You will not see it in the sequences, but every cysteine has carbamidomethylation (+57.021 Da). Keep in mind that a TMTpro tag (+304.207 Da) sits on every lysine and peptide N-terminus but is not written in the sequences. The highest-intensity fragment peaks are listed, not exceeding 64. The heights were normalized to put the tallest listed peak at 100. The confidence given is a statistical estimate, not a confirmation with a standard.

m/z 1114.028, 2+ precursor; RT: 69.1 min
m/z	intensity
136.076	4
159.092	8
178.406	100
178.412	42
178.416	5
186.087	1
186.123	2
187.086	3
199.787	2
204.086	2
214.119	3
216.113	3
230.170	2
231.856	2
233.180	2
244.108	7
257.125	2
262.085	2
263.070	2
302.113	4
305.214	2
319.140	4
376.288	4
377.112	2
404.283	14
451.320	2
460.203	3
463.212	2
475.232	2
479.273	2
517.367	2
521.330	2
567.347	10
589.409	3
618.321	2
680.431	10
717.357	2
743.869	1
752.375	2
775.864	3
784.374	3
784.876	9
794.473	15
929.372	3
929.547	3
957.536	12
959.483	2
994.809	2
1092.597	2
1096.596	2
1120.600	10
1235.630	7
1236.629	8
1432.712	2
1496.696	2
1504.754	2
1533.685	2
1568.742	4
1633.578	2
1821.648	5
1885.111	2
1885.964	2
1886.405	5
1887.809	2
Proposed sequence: VYINYYDM[+15.9949]NAANVGWN
Probability correct: 99%
Modified residues: oxidation on M8; Explained intensity: 33%; From protein: Macrophage migration inhibitory factor (MIF, P14174); Taxon: Homo sapiens; Neutral mass: 2226.041 Da; Specificity: one end was not made by the enzyme; Order not fixed by the main ion series: M8-N9, A10-N12, V13-G14, W15-N16
What each peak is:
136.076	4	immonium Y
159.092	8	immonium W
178.406	100	n/a
178.412	42	n/a
178.416	5	n/a
186.087	1	n/a
186.123	2	n/a
187.086	3	n/a
199.787	2	n/a
204.086	2	n/a
214.119	3	n/a
216.113	3	n/a
230.170	2	n/a
231.856	2	n/a
233.180	2	n/a
244.108	7	n/a
257.125	2	int NAA
262.085	2	n/a
263.070	2	n/a
302.113	4	y2-NH3
305.214	2	whole tag
319.140	4	y2
376.288	4	a1
377.112	2	int DM[+15.9949]N
404.283	14	b1
451.320	2	n/a
460.203	3	n/a
463.212	2	n/a
475.232	2	y4
479.273	2	n/a
517.367	2	n/a
521.330	2	n/a
567.347	10	b2
589.409	3	n/a
618.321	2	n/a
680.431	10	b3
717.357	2	n/a
743.869	1	n/a
752.375	2	n/a
775.864	3	n/a
784.374	3	n/a
784.876	9	n/a
794.473	15	b4
929.372	3	n/a
929.547	3	a5
957.536	12	b5
959.483	2	n/a
994.809	2	n/a
1092.597	2	n/a
1096.596	2	n/a
1120.600	10	b6
1235.630	7	b7
1236.629	8	b7 M+1
1432.712	2	b9-CH4SO
1496.696	2	b9
1504.754	2	n/a
1533.685	2	n/a
1568.742	4	n/a
1633.578	2	n/a
1821.648	5	n/a
1885.111	2	n/a
1885.964	2	n/a
1886.405	5	n/a
1887.809	2	n/a

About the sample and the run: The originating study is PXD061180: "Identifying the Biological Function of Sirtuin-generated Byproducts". Organism of origin: Homo sapiens. Recorded for this sample: strain: HCT116; material: cell lysate; extract: soluble fraction after 48-58 °C heat gradient; multiplexed treatments: water control, O-acetyl-ADP-ribose, ADP-ribose, nicotinamide, NAD, AMP (1 mM each). Protease used: trypsin. MS2 spectra: HCD, acquired on Orbitrap Fusion Lumos.